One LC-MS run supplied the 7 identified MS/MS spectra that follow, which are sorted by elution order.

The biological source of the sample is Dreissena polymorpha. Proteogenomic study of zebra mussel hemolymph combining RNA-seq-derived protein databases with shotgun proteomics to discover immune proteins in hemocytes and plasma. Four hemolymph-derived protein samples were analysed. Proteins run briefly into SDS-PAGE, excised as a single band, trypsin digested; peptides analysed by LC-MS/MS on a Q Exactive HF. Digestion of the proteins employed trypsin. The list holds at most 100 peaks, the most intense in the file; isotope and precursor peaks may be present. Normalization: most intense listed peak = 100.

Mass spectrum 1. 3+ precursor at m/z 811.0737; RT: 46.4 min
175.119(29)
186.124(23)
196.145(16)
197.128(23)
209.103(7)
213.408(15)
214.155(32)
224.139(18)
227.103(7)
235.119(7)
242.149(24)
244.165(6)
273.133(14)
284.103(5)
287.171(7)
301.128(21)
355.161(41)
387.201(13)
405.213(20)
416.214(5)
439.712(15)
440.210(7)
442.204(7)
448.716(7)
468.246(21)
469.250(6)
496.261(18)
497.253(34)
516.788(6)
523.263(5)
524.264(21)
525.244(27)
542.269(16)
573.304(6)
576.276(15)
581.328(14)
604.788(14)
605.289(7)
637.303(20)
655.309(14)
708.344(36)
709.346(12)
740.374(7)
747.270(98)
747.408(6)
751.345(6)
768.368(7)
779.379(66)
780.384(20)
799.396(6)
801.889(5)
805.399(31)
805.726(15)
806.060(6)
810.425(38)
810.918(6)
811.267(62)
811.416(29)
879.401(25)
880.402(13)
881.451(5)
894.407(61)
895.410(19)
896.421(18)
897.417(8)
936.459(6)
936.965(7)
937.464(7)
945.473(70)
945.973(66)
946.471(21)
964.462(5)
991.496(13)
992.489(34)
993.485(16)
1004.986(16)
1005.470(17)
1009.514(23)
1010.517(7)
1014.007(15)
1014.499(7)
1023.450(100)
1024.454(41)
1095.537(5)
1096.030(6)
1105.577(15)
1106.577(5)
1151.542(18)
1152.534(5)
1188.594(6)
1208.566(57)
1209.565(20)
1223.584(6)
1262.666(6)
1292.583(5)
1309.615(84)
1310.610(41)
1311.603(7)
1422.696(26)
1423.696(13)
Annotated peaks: y1 at 175.119 | y4 at 523.263 | y5 at 637.303 | y6 at 708.344 | y7 at 779.379 | y8 at 894.407 | y9 at 1023.450 | y10 at 1151.542 | y10 2+ at 576.276 | y11 at 1208.566 | y11 2+ at 604.788 | y12 at 1309.615 | y12 2+ at 655.309 | y13 at 1422.696 | y17 2+ at 945.473 | y18 2+ at 1014.007 | y19 2+ at 1095.537 | b2 at 242.149 | b3 at 405.213 | b4 at 542.269 | b6 at 768.368 | b7 2+ at 448.716 | b8 at 1009.514 | y12-NH3 at 1292.583 | y17-H2O 2+ at 936.459 | y18-H2O 2+ at 1004.986 | b2-H2O at 224.139 | b3-H2O at 387.201 | b4-H2O at 524.264 | b4-NH3 at 525.244 | b6-NH3 at 751.345 | b7-NH3 at 879.401 | b7-H2O 2+ at 439.712 | b8-H2O at 991.496 | b8-NH3 at 992.489 | b9-NH3 at 1105.577 | b11-H2O at 1262.666 | a2 at 214.155 | a6 at 740.374 | prec-NH3 3+ at 805.399 | internal-GK at 186.124 | internal-PE at 227.103 | internal-HP at 235.119 | internal-YH-CO at 273.133 | internal-TGK at 287.171 | internal-YH at 301.128 | internal-PEQ at 355.161 | internal-TGKE at 416.214 | internal-PEQL at 468.246 | internal-PEQLI at 581.328 | b7-H2O 2+ iso1 at 440.210 | internal-PEQL iso1 at 469.250 | y11 2+ iso1 at 605.289 | y6 iso1 at 709.346 | y7 iso1 at 780.384 | b7-NH3 iso1 at 880.402 | y8 iso1 at 895.410 | y8 iso2 at 896.421 | y8 iso3 at 897.417 | y17-H2O 2+ iso1 at 936.965 | y17-H2O 2+ iso2 at 937.464 | y17 2+ iso1 at 945.973 | y17 2+ iso2 at 946.471 | b8-NH3 iso1 at 993.485 | b8 iso1 at 1010.517 | y9 iso1 at 1024.454 | y19 2+ iso1 at 1096.030 | b9-NH3 iso1 at 1106.577 | y11 iso1 at 1209.565 | y12 iso1 at 1310.610 | y12 iso2 at 1311.603 | y13 iso1 at 1423.696
Possible peptides:
1. QLYHPEQLITGKEDAANNYAR [very high]
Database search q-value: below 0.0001 | Organism: Dreissena polymorpha | Measured neutral mass: 2430.199 Da

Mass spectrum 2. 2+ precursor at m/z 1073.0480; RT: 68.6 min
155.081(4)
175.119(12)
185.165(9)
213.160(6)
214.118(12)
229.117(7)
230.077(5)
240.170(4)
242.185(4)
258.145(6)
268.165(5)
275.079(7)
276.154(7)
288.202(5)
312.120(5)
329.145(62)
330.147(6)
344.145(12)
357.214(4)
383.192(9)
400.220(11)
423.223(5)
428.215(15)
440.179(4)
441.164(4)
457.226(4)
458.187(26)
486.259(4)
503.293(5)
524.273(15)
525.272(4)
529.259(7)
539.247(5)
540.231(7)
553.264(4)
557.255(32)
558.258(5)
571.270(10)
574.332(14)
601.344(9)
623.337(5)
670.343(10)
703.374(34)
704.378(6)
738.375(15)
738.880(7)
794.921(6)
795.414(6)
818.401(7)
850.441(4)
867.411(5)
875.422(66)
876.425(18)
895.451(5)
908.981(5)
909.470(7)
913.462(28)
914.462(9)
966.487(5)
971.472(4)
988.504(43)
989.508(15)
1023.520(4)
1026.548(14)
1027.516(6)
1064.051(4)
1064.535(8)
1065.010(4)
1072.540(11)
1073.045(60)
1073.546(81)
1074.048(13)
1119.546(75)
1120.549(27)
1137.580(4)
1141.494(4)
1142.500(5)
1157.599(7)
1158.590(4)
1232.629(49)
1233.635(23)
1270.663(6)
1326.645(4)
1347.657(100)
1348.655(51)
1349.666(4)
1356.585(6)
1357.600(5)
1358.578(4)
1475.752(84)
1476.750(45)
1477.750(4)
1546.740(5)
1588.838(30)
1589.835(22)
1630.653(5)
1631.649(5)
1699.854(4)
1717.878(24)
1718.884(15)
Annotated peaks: y1 at 175.119 | y2 at 288.202 | y4 at 503.293 | y5 at 574.332 | y6 at 703.374 | y7 at 818.401 | y8 at 875.422 | y9 at 988.504 | y10 at 1119.546 | y11 at 1232.629 | y12 at 1347.657 | y13 at 1475.752 | y13 2+ at 738.375 | y14 at 1588.838 | y14 2+ at 794.921 | y15 at 1717.878 | y16 2+ at 908.981 | y17 2+ at 966.487 | y18 2+ at 1023.520 | b2 at 214.118 | b3 at 329.145 | b4 at 428.215 | b5 at 557.255 | b6 at 670.343 | b8 at 913.462 | b9 at 1026.548 | b10 at 1157.599 | b11 at 1270.663 | y9-NH3 at 971.472 | y15-H2O at 1699.854 | y15-H2O 2+ at 850.441 | b3-NH3 at 312.120 | b5-H2O at 539.247 | b5-NH3 at 540.231 | b8-H2O at 895.451 | a4 at 400.220 | a5 at 529.259 | prec-H2O 2+ at 1064.051 | prec-NH3 2+ at 1064.535 | prec 2+ at 1073.045 | internal-VE at 229.117 | internal-ND at 230.077 | internal-IK at 242.185 | internal-DVE at 344.145 | internal-IKD at 357.214 | internal-DVEI at 457.226 | internal-NDVE at 458.187 | internal-EIKD at 486.259 | b3 iso1 at 330.147 | b5 iso1 at 558.258 | y6 iso1 at 704.378 | y13 2+ iso1 at 738.880 | y8 iso1 at 876.425 | b8 iso1 at 914.462 | y9 iso1 at 989.508 | prec 2+ iso1 at 1073.546 | prec 2+ iso2 at 1074.048 | y10 iso1 at 1120.549 | y11 iso1 at 1233.635 | y12 iso1 at 1348.655 | y12 iso2 at 1349.666 | y13 iso1 at 1476.750 | y13 iso2 at 1477.750 | y14 iso1 at 1589.835 | y15 iso1 at 1718.884
Possible peptides:
1. VNDVEIKDIMIGDEASQLR [very high]
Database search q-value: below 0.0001 | Organism: Dreissena polymorpha | Measured neutral mass: 2144.081 Da

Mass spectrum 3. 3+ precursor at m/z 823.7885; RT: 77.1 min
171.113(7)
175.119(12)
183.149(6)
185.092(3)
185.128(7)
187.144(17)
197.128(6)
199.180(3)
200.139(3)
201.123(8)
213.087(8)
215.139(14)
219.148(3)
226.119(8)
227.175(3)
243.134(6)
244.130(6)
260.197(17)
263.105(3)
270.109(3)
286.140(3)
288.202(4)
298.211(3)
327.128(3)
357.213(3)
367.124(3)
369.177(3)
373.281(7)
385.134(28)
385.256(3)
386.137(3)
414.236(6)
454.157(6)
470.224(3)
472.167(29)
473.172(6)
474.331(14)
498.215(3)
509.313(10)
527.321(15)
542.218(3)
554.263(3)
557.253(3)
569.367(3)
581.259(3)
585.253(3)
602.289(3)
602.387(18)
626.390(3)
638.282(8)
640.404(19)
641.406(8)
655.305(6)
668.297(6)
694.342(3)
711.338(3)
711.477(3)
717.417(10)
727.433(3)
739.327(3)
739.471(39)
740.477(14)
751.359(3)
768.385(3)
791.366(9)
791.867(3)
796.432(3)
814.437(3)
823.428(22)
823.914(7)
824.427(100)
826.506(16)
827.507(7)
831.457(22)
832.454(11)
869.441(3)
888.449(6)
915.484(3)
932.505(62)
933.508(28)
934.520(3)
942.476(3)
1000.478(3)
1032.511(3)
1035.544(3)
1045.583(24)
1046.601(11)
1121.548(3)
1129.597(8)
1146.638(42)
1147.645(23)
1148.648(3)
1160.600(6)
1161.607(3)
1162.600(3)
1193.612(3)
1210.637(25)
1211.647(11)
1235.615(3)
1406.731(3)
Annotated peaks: y2 at 260.197 | y3 at 373.281 | y3 2+ at 187.144 | y4 at 474.331 | y6 at 602.387 | y7 at 717.417 | y8 at 831.457 | y9 at 932.505 | y10 at 1045.583 | y11 at 1146.638 | y18 2+ at 915.484 | b2 at 171.113 | b3 at 286.140 | b4 at 414.236 | b5 at 527.321 | b6 at 640.404 | b7 at 739.471 | b8 at 826.506 | b12 at 1210.637 | y8-NH3 at 814.437 | b5-H2O at 509.313 | b12-NH3 at 1193.612 | a7 at 711.477 | internal-SP at 185.092 | internal-IT-H2O at 197.128 | internal-LL-CO at 199.180 | internal-PD at 213.087 | internal-IT at 215.139 | internal-LL at 227.175 | internal-DK at 244.130 | internal-PDG at 270.109 | internal-LDK at 357.213 | internal-PDGD at 385.134 | internal-PDGD iso1 at 386.137 | b6 iso1 at 641.406 | b7 iso1 at 740.477 | b8 iso1 at 827.507 | y8 iso1 at 832.454 | y9 iso1 at 933.508 | y11 iso1 at 1147.645 | y11 iso2 at 1148.648 | b12 iso1 at 1211.647
Possible peptides:
1. GLDKLLVSPDGDITITNDGATILK [very high]
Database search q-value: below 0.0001 | Organism: Dreissena polymorpha | Measured neutral mass: 2468.344 Da

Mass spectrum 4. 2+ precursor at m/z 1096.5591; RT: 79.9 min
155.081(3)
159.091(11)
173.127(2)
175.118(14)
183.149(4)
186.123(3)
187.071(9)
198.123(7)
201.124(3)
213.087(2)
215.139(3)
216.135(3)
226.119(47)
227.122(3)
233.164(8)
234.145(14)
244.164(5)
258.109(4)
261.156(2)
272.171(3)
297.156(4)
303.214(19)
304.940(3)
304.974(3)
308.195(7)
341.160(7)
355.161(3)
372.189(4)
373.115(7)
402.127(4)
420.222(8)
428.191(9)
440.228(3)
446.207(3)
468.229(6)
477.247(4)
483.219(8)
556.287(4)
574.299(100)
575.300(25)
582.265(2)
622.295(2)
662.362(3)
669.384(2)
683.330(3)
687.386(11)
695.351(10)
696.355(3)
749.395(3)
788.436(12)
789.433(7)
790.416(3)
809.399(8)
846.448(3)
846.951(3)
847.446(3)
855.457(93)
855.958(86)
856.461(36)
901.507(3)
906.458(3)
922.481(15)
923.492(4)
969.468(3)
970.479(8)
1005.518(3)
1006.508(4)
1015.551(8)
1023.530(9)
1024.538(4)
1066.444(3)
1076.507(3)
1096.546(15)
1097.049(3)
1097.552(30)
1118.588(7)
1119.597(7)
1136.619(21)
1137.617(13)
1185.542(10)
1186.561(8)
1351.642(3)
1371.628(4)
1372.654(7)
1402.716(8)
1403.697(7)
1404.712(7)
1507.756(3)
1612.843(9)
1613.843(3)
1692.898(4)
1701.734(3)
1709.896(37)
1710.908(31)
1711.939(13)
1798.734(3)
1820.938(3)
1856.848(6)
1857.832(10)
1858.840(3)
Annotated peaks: y2 at 234.145 | y3 at 420.222 | y4 at 477.247 | y5 at 574.299 | y6 at 687.386 | y7 at 788.436 | y8 at 901.507 | y9 at 1015.551 | y12 at 1402.716 | y14 at 1612.843 | y15 at 1709.896 | y15 2+ at 855.457 | b2 at 187.071 | b3 at 258.109 | b4 at 355.161 | b5 at 483.219 | b8 at 790.416 | b13 at 1404.712 | y2-H2O at 216.135 | y5-H2O at 556.287 | y6-H2O at 669.384 | y13-H2O 2+ at 749.395 | y15-NH3 at 1692.898 | y15-H2O 2+ at 846.448 | y16-NH3 at 1820.938 | internal-PG at 155.081 | internal-PQ-CO at 198.123 | internal-IT at 215.139 | internal-PQ at 226.119 | internal-APQ at 297.156 | internal-PPI at 308.195 | internal-PGW at 341.160 | internal-PGWS at 428.191 | internal-PPIC[Carbamidomethyl] at 468.229 | internal-PPIC[Carbamidomethyl]NL at 695.351 | immonium W at 159.091 | internal-PQ iso1 at 227.122 | y5 iso1 at 575.300 | internal-PPIC[Carbamidomethyl]NL iso1 at 696.355 | y7 iso1 at 789.433 | y15-H2O 2+ iso1 at 846.951 | y15-H2O 2+ iso2 at 847.446 | y15 2+ iso1 at 855.958 | y15 2+ iso2 at 856.461 | y14 iso1 at 1613.843 | y15 iso1 at 1710.908
Possible peptides:
1. GEAPQPPIC[Carbamidomethyl]NLNITLPGWSK [very high]
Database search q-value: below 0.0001 | Organism: Dreissena polymorpha | Measured neutral mass: 2191.104 Da

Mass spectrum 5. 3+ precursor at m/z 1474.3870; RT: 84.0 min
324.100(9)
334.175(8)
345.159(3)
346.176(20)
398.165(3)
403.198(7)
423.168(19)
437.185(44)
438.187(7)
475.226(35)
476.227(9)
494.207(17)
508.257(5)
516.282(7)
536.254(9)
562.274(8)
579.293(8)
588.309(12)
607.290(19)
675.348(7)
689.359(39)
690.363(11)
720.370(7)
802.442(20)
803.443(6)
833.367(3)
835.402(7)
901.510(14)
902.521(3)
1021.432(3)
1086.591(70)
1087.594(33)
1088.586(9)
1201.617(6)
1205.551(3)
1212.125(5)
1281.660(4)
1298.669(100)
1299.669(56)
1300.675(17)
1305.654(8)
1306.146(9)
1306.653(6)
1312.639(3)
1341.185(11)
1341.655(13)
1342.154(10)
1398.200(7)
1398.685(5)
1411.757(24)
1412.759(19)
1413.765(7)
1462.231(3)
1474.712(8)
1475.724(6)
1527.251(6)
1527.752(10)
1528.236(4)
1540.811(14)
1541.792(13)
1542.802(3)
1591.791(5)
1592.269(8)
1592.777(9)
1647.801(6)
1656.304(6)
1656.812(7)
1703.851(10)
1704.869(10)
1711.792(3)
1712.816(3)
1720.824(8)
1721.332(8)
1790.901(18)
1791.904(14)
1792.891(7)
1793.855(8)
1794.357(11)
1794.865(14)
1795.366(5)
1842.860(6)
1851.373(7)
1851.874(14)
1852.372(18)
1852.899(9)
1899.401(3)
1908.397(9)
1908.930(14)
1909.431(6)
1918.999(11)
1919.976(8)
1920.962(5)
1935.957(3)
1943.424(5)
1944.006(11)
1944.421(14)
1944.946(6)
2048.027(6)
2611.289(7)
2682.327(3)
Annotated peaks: y4 at 475.226 | y5 at 588.309 | y6 at 689.359 | y7 at 802.442 | y8 at 901.510 | y10 at 1086.591 | y11 at 1201.617 | y12 at 1298.669 | y13 at 1411.757 | y14 at 1540.811 | y15 at 1703.851 | y16 at 1790.901 | y17 at 1918.999 | y18 at 2048.027 | y24 2+ at 1305.654 | y25 2+ at 1341.185 | y28 2+ at 1527.251 | y29 2+ at 1591.791 | y32 2+ at 1793.855 | y33 2+ at 1851.373 | y35 2+ at 1943.424 | b3 at 437.185 | b4 at 536.254 | b5 at 607.290 | b6 at 720.370 | b7 at 835.402 | y12-NH3 at 1281.660 | y31-NH3 2+ at 1711.792 | y33-NH3 2+ at 1842.860 | y34-NH3 2+ at 1899.401 | b34-H2O 2+ at 1908.397 | a4 at 508.257 | a5 at 579.293 | internal-C[Carbamidomethyl]Y at 324.100 | internal-YVA at 334.175 | internal-PDGQ at 398.165 | internal-C[Carbamidomethyl]YV at 423.168 | internal-C[Carbamidomethyl]YVA at 494.207 | b3 iso1 at 438.187 | y4 iso1 at 476.227 | y6 iso1 at 690.363 | y7 iso1 at 803.443 | y8 iso1 at 902.521 | y10 iso1 at 1087.594 | y12 iso1 at 1299.669 | y12 iso2 at 1300.675 | y24 2+ iso1 at 1306.146 | y24 2+ iso2 at 1306.653 | y13 iso1 at 1412.759 | y13 iso2 at 1413.765 | y28 2+ iso1 at 1527.752 | y16 iso1 at 1791.904 | y32 2+ iso1 at 1794.357 | y32 2+ iso2 at 1794.865 | y32 2+ iso3 at 1795.366 | y33 2+ iso1 at 1851.874 | y33 2+ iso2 at 1852.372
Possible peptides:
1. LC[Carbamidomethyl]YVALDFEQEMQIASTSSSLEKSYELPDGQVITIGNER [high]
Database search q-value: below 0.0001 | Organism: Dreissena polymorpha | Measured neutral mass: 4420.139 Da

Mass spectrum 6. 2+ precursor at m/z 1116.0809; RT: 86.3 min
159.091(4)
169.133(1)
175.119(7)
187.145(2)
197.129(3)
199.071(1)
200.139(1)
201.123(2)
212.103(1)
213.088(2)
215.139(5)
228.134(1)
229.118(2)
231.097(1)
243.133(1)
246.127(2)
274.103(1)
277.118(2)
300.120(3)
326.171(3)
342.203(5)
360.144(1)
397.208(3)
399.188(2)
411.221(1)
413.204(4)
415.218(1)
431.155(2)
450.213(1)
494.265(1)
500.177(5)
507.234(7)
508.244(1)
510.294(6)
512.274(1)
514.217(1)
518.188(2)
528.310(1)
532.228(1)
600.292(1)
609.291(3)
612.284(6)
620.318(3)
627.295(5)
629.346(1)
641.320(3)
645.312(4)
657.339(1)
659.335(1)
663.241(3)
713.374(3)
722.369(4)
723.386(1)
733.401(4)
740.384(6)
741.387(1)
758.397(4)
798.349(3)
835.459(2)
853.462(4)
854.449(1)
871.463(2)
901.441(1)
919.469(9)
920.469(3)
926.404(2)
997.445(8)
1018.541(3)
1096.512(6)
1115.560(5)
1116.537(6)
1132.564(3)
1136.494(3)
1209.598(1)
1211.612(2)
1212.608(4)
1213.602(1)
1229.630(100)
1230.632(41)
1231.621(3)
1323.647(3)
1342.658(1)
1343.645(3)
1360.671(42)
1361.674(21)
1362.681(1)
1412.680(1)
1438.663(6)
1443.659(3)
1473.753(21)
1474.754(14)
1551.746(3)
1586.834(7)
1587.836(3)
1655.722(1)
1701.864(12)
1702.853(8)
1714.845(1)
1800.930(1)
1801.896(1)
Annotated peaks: y1 at 175.119 | y4 at 450.213 | y5 at 507.234 | y6 at 620.318 | y7 at 733.401 | y9 at 919.469 | y10 at 1018.541 | y12 at 1229.630 | y13 at 1360.671 | y14 at 1473.753 | y15 at 1586.834 | y16 at 1701.864 | y17 at 1800.930 | b2 at 215.139 | b6 at 645.312 | b7 at 758.397 | y12-H2O at 1211.612 | y12-NH3 at 1212.608 | y13-H2O at 1342.658 | y13-NH3 at 1343.645 | b2-H2O at 197.129 | b3-H2O at 326.171 | b4-H2O at 413.204 | b5-H2O at 512.274 | b6-H2O at 627.295 | b7-H2O at 740.384 | b8-H2O at 853.462 | a2 at 187.145 | internal-DL-CO at 201.123 | internal-PN at 212.103 | internal-TE-H2O at 213.088 | internal-IGG at 228.134 | internal-DL at 229.118 | internal-TE at 231.097 | internal-EI at 243.133 | internal-DLL at 342.203 | internal-SVDL at 415.218 | b7-H2O iso1 at 741.387 | y9 iso1 at 920.469 | y12-NH3 iso1 at 1213.602 | y12 iso1 at 1230.632 | y13 iso1 at 1361.674 | y13 iso2 at 1362.681 | y14 iso1 at 1474.754 | y15 iso1 at 1587.836
Possible peptides:
1. LTESVDLLMPNVGEIIGGSMR [high]
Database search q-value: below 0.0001 | Organism: Dreissena polymorpha | Measured neutral mass: 2230.147 Da

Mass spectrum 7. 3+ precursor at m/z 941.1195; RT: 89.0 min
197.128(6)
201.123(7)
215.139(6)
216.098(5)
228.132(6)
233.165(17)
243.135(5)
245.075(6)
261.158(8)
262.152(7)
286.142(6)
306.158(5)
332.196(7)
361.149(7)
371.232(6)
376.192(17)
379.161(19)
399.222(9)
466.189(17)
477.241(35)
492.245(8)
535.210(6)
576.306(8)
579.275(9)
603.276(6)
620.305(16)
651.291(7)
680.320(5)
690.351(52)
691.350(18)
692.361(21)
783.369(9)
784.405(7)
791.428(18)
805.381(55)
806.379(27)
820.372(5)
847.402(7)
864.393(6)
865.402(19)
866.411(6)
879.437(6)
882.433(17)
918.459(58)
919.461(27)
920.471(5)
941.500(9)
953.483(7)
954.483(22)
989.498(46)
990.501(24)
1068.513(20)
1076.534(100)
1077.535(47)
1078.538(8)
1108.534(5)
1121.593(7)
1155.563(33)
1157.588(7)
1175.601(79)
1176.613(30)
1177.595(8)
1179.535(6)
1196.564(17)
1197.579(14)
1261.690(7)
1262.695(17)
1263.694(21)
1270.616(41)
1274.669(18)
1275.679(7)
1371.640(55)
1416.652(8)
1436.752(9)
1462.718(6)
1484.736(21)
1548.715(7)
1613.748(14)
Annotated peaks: y2 at 262.152 | y3 at 376.192 | y4 at 477.241 | y5 at 576.306 | y6 at 690.351 | y7 at 805.381 | y8 at 918.459 | y9 at 989.498 | y10 at 1076.534 | y11 at 1175.601 | y12 at 1274.669 | y14 at 1462.718 | b3 at 379.161 | b4 at 492.245 | b5 at 620.305 | b6 at 783.369 | b7 at 882.433 | b9 at 1068.513 | b11 at 1196.564 | b13 at 1416.652 | y11-H2O at 1157.588 | y24-NH3 2+ at 1270.616 | b3-H2O at 361.149 | b5-NH3 at 603.276 | b7-NH3 at 865.402 | b11-NH3 at 1179.535 | internal-VT at 201.123 | internal-TN at 216.098 | internal-NL at 228.132 | internal-VGE at 286.142 | y6 iso1 at 691.350 | y7 iso1 at 806.379 | b7-NH3 iso1 at 866.411 | y8 iso1 at 919.461 | y8 iso2 at 920.471 | y9 iso1 at 990.501 | y10 iso1 at 1077.535 | y10 iso2 at 1078.538 | y11 iso1 at 1176.613 | y12 iso1 at 1275.679
Possible peptides:
1. YTNLQYVGEGAYGMVVSALDNVTNSR [very high]
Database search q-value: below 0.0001 | Organism: Dreissena polymorpha | Measured neutral mass: 2820.337 Da
Probably co-isolated: IGVELTDSNYVLLC[Carbamidomethyl]MR (2+), giving y2 at 306.158 | b4 at 399.222 | y3 at 466.189 | y4 at 579.275 | y5 at 692.361 | y6 at 791.428 | y9 at 1155.563 | y11 at 1371.640